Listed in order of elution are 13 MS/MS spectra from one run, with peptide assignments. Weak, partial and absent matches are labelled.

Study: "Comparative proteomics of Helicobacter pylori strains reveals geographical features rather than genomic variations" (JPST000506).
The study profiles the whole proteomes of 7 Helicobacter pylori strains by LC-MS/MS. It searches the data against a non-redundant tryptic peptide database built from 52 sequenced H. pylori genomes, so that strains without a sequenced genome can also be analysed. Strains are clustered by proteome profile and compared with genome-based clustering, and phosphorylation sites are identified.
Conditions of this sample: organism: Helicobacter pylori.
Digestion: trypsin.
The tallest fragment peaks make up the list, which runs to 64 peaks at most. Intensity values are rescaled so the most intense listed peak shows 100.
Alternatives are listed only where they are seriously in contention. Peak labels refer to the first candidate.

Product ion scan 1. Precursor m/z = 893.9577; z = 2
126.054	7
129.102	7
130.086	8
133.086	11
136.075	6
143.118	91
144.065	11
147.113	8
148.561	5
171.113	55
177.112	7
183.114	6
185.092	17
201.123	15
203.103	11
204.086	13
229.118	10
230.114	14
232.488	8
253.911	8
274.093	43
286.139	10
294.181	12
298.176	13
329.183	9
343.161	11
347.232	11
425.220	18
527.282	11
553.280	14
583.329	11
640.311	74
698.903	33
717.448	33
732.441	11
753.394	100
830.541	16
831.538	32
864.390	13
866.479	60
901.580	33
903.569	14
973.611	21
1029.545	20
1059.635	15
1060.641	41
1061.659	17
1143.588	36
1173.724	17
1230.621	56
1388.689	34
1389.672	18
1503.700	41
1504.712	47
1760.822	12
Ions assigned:
147.113: y1 +K
294.181: y2 +F
425.220: y3 +M
553.280: y4 +Q
640.311: y5 +S
753.394: y6 +L
866.479: y7 +I
1029.545: y8 +Y
1143.588: y9 +N
1230.621: y10 +S
1388.689: y12 +GT
171.113: b2 +GI
129.102: y1-H2O
130.086: y1-NH3
143.118: a2
183.114: LS-H2O internal
201.123: LS internal
229.118: LN(+0.98) internal
286.139: LN(+0.98)G internal
329.183: LSQ internal
136.075: imm. Y
Candidates:
1) GILN(+0.98)GTSNYILSQMFK 90%
Modified residues: deamidation on N4 | Explained intensity: 51% | From protein: Homoserine dehydrogenase (hom, P56429) | Protein positions: 152-167 | Order not fixed by the main ion series: G1-I2, L3-N4, G5-T6

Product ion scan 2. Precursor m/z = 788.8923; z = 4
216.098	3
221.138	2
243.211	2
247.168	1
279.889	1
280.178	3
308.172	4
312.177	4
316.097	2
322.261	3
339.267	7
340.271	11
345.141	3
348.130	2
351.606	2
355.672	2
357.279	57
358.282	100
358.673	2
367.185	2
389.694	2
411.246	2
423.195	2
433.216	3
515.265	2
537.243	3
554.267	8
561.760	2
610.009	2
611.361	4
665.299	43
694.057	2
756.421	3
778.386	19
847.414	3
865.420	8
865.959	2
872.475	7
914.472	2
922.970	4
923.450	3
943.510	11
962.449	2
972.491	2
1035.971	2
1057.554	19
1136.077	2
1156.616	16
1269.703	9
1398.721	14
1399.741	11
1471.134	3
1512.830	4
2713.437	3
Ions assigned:
312.177: y2 +HR
411.246: y3 +V
611.361: y5 +SL
872.475: y7 +NF
943.510: y8 +A
1057.554: y9 +N
1156.616: y10 +V
1269.703: y11 +I
756.421: y13(2+) +IE
922.970: y16(2+) +DSM
972.491: y17(2+) +V
308.172: b2 +(+57.02)-HI
423.195: b3 +D
537.243: b4 +N
665.299: b5 +Q
778.386: b6 +I
389.694: b6(2+)
865.420: b7 +S
433.216: b7(2+)
561.760: b9(2+) +QE
847.414: b7-H2O
280.178: a2
216.098: SQ internal
345.141: SQE internal
Candidates:
1) (+57.02)-HIDNQISQESVDSMIEIVNANFSLVHR 65%
2) H(+57.02)IDNQISQESVDSMIEIVNANFSLVHR 10%
Same sequence; the site is what is uncertain.

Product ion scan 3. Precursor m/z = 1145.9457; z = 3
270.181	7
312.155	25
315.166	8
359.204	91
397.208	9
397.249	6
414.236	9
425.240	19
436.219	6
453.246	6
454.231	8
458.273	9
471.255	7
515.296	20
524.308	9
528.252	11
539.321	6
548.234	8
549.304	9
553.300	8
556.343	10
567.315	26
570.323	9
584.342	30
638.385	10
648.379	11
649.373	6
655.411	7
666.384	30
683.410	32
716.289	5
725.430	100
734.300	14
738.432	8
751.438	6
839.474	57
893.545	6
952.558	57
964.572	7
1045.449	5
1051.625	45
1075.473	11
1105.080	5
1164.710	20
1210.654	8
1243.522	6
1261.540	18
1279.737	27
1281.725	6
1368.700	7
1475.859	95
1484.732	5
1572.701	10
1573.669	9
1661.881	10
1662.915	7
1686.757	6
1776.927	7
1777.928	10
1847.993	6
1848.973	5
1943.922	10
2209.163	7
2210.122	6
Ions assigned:
359.204: y3 +PSR
458.273: y4 +V
515.296: y5 +G
725.430: y7 +PL
839.474: y8 +N
952.558: y9 +L
1051.625: y10 +V
1164.710: y11 +I
1279.737: y12 +D
1475.859: y14 +PV
738.432: y14(2+)
270.181: b3 +GIV
471.255: b5 +SN
584.342: b6 +I
683.410: b7 +V
453.246: b5-H2O
454.231: b5-NH3
567.315: b6-NH3
666.384: b7-NH3
556.343: a6
655.411: a7
312.155: PVD internal
315.166: SNI internal
414.236: IVSN internal
425.240: PVDI internal
524.308: PVDIV internal
Candidates:
1) GIVSNIVPVADMPYTTDGEPVDIVLNPLGVPSR isolated at M+1 90%
Modified residues: none | Explained intensity: 72% | From protein: Multifunctional fusion protein (rpoB, A0A387L9Q8) | Protein positions: 1102-1134 | Order not fixed by the main ion series: G1-V3, S4-N5, P8-E19, P20-V21, P27-L28, P31-R33

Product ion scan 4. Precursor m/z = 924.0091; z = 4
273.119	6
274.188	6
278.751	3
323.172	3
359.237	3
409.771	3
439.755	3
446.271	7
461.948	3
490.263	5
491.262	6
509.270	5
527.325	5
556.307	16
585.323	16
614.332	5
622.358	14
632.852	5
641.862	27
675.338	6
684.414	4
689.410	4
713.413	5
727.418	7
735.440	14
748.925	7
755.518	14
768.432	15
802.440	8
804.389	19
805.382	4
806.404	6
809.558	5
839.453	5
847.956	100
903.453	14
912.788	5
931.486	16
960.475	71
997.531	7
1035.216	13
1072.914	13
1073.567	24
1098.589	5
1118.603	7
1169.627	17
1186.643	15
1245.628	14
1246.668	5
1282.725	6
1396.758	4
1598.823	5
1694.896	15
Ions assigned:
359.237: y3 +IAR
446.271: y4 +S
675.338: y6 +ND
804.389: y7 +E
903.453: y8 +V
960.475: y9 +G
1073.567: y10 +I
1186.643: y11 +L
556.307: b5
684.414: b6 +K
1098.589: b10
1169.627: b11 +A
585.323: b11(2+)
1282.725: b12 +L
641.862: b12(2+)
748.925: b14(2+) +IT
491.262: b9-H2O(2+)
632.852: b12-H2O(2+)
689.410: b13-H2O(2+)
768.432: b15-H2O(2+)
Candidates:
1) SIQNLKPSMVALITGLSEVP(+15.99)PAGSVLIGVENDSIAR isolated at M+1 35%
2) SIQNLKPSMVALITGLSEVPP(+15.99)AGSVLIGVENDSIAR isolated at M+1 35%
3) SIQNLKPSM(+15.99)VALITGLSEVPPAGSVLIGVENDSIAR isolated at M+1 15%
Same sequence; the site is what is uncertain.
From protein: Translation initiation factor IF-2 (infB, P55972) | Protein positions: 670-705

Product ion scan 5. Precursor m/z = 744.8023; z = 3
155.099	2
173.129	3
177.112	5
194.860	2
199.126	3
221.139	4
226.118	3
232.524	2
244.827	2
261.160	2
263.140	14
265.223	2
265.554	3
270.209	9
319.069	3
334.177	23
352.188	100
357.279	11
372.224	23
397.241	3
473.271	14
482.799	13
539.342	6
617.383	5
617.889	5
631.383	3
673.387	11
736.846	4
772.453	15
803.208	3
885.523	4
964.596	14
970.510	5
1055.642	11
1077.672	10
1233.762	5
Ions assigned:
372.224: y3 +PQK
473.271: y4 +T
673.387: y6 +SI
772.453: y7 +V
1055.642: y10 +GLL
964.596: b9
482.799: b9(2+)
1077.672: b10 +L
539.342: b10(2+)
1233.762: b12 +VG
617.383: b12(2+)
397.241: PLVS internal
617.889: b12(2+) M+1
Candidates:
1) INRPLVSLALVGLLVSITPQK isolated at M+1 90%
Modified residues: none | Explained intensity: 39% | Order not fixed by the main ion series: I1-A9, S16-I17, P19-K21

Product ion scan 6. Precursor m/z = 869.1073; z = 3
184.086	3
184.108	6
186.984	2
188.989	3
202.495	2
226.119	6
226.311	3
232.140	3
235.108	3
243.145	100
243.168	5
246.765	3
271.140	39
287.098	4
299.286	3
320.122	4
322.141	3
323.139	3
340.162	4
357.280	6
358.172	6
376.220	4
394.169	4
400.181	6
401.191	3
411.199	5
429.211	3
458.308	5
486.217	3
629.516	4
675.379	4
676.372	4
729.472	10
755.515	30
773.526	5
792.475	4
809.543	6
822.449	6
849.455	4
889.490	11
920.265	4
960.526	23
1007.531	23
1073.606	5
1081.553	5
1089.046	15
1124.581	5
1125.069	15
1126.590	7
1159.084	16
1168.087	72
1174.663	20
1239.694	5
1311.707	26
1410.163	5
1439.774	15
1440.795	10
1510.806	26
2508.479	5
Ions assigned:
232.140: y2 +GR
458.308: y4 +LL
729.472: y7 +ALS
889.490: y8 +C(+57.02)
960.526: y9 +A
1073.606: y10 +L
1174.663: y11 +T
1311.707: y12 +H
1439.774: y13 +Q
1510.806: y14 +A
1007.531: y19(2+)
1089.046: y20(2+) +Y
1124.581: y21(2+) +A
1168.087: y22(2+) +S
271.140: b2 +(+57.02)-NV
358.172: b3 +S
429.211: b4 +A
1159.084: y22-H2O(2+)
340.162: b3-H2O
411.199: b4-H2O
243.145: a2
235.108: AY internal
322.141: SAY internal
Candidates:
1) (+57.02)-NVSAYSTESVAQHTLAC(+57.02)ALSLLGR 70%

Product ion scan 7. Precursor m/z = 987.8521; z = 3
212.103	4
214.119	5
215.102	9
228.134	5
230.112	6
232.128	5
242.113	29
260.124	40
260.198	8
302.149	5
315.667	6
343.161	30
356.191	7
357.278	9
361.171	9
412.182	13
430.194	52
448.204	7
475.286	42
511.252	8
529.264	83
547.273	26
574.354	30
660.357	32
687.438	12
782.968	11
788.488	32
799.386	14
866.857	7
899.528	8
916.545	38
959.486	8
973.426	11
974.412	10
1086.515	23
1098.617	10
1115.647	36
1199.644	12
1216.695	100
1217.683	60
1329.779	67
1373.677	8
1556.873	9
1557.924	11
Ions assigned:
260.198: y2 +LK
475.286: y4 +NT
574.354: y5 +V
687.438: y6 +I
788.488: y7 +T
916.545: y8 +Q
1115.647: y10 +QA
1216.695: y11 +T
1329.779: y12 +L
1556.873: y14 +NL
260.124: b2 +(+57.02)-TT
361.171: b3 +T
448.204: b4 +S
547.273: b5 +V
660.357: b6 +I
899.528: y8-NH3
1098.617: y10-NH3
1199.644: y11-NH3
242.113: b2-H2O
343.161: b3-H2O
430.194: b4-H2O
529.264: b5-H2O
959.486: b9-H2O
232.128: a2
212.103: TQ-H2O internal
214.119: VN internal
228.134: NL internal
230.112: TQ internal
356.191: QNL internal
Candidates:
1) (+57.02)-TTTSVIDTTNDAQNLLTQAQTIVNTLK 75%

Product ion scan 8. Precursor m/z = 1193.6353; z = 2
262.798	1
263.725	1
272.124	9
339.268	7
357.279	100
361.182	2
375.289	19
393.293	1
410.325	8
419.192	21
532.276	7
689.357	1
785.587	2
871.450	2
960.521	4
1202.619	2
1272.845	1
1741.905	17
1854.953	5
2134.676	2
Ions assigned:
361.182: y3 +EGR
689.357: y6 +TNI
1741.905: y16
871.450: y16(2+)
272.124: b2 +(+57.02)-VD
419.192: b3 +F
532.276: b4 +I
Candidates:
1) (+57.02)-VDFILPSLNQLEGTITNIEGR 35%

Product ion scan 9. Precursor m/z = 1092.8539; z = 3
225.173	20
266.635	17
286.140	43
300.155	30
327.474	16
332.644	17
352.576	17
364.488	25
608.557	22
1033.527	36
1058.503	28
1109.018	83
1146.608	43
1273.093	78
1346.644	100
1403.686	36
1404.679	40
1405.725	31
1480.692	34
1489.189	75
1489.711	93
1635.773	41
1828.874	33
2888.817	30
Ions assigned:
1033.527: y9
1146.608: y10 +L
1404.679: y12 +EE
1828.874: y15 +H(+57.02)TE
1058.503: y18(2+) +ESA
1109.018: y19(2+) +T
1273.093: y22(2+) +SQI
1346.644: y23(2+) +F
1489.189: y26(2+) +GDL
300.155: b3 +DAI
1480.692: y26-NH3(2+)
286.140: IGD internal
Candidates:
1) DAIGDLFSQITESAH(+57.02)TEEELSSQVEQLSR 30%
2) DAIGDLFSQITESAHTE(+57.02)EELSSQVEQLSR 5%
Same sequence; the site is what is uncertain.

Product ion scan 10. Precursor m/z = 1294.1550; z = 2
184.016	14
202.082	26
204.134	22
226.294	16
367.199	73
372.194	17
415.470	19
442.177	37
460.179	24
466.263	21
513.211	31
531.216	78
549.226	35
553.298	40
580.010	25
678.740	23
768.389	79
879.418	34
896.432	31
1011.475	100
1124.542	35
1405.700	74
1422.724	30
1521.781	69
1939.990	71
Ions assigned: nothing assigned
Candidates: unknown

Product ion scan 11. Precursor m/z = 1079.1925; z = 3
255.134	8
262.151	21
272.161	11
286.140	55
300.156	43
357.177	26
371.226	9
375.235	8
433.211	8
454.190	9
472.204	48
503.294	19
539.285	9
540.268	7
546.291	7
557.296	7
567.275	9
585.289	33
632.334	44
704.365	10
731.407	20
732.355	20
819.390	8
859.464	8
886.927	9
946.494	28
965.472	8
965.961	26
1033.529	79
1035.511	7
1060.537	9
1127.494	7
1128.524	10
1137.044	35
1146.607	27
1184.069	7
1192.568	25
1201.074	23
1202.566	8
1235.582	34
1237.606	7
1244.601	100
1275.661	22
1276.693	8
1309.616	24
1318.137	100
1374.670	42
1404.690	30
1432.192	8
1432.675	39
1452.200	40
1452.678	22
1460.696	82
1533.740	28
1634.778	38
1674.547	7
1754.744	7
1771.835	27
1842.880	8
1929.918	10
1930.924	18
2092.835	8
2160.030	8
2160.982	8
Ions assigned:
262.151: y2 +SR
375.235: y3 +L
503.294: y4 +Q
632.334: y5 +E
731.407: y6 +V
1275.661: y11
1533.740: y13 +EE
1771.835: y15 +HT
1842.880: y16 +A
1929.918: y17 +S
965.472: y17(2+)
2160.030: y19 +TE
1137.044: y20(2+) +I
1201.074: y21(2+) +Q
1244.601: y22(2+) +S
1318.137: y23(2+) +F
1374.670: y24(2+) +L
1432.192: y25(2+) +D
1460.696: y26(2+) +G
1035.511: y28(3+) +AI
1128.524: y20-NH3(2+)
1192.568: y21-NH3(2+)
1235.582: y22-H2O(2+)
1309.616: y23-NH3(2+)
1452.200: y26-NH3(2+)
286.140: IGD internal
357.177: VEQ internal
1930.924: y17 M+1
Candidates:
1) EAIGDLFSQITESAHTEEELSSKVEQLSR isolated at M+2 90%
Modified residues: none | Explained intensity: 58% | From protein: HAMP domain-containing protein (EGM89_02090, A0AB74KT75) | Protein positions: 362-390 | Order not fixed by the main ion series: A2-I3, T11-E12, H15-T16, E19-K23, S28-R29

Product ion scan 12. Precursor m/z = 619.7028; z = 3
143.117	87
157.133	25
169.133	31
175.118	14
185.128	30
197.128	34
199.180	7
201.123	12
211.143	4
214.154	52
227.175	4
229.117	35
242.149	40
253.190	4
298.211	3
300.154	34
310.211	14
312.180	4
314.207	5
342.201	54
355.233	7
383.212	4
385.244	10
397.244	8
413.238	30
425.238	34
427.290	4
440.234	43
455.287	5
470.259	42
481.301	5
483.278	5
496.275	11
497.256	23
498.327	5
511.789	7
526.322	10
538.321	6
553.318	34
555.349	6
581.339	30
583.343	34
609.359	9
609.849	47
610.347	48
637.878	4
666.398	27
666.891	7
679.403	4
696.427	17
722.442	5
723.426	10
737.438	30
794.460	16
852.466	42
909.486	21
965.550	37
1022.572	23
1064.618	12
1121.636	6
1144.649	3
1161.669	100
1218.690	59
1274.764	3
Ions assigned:
175.118: y1 +R
312.180: y2 +H
383.212: y3 +A
440.234: y4 +G
553.318: y5 +L
666.398: y6 +L
737.438: y7 +A
852.466: y8 +D
965.550: y9 +I
483.278: y9(2+)
1064.618: y10 +V
1161.669: y11 +P
581.339: y11(2+)
1274.764: y12 +L
637.878: y12(2+)
242.149: b2 +(+57.02)-IA
355.233: b3 +L
470.259: b4 +D
583.343: b5 +L
696.427: b6 +L
1144.649: y11-NH3
143.117: a1
214.154: a2
555.349: a5
157.133: AL-CO internal
169.133: PV-CO internal
185.128: AL internal
197.128: PV internal
199.180: LL-CO internal
201.123: LD-CO internal
211.143: LP internal
227.175: LL internal
229.117: LD internal
298.211: ALL internal
300.154: ALD internal
310.211: LPV internal
342.201: LDL internal
413.238: ALDL internal
425.238: PVID internal
455.287: LDLL internal
496.275: PVIDA internal
609.359: PVIDAL internal
Candidates:
1) (+57.02)-IALDLLPVIDALLGAHR 70%
2) IALD(+57.02)LLPVIDALLGAHR 5%
Same sequence; the site is what is uncertain.

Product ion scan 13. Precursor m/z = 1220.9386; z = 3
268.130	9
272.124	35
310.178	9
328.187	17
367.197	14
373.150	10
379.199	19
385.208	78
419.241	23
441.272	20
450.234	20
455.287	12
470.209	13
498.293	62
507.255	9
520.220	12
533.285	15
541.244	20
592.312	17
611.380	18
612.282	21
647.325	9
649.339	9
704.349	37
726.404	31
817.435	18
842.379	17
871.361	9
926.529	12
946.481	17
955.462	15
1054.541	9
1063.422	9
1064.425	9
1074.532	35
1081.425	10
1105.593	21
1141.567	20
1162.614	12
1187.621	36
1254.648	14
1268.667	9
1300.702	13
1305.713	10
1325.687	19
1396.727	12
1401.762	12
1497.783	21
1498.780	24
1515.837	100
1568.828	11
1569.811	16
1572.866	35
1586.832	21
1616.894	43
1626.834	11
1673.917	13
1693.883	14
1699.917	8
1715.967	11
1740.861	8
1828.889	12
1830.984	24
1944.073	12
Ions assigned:
419.241: y3 +PFR
533.285: y4 +N
647.325: y5 +N
704.349: y6 +G
817.435: y7 +L
946.481: y8 +E
1074.532: y9 +Q
1187.621: y10 +I
1300.702: y11 +L
1401.762: y12 +T
1586.832: y14 +AN
1699.917: y15 +L
1497.783: y13-H2O
1498.780: y13-NH3
1568.828: y14-H2O
1569.811: y14-NH3
1396.727: y25-NH3(2+)
272.124: b3-H2O
1064.425: b10-NH3
Candidates:
1) TSTADFN(+0.98)NQTPQINQAQTLANTLIQELGNNPFR 35%
2) TSTADFNN(+0.98)QTPQINQAQTLANTLIQELGNNPFR 30%
3) TSTADFNNQ(+0.98)TPQINQAQTLANTLIQELGNNPFR 10%
Same sequence; the site is what is uncertain.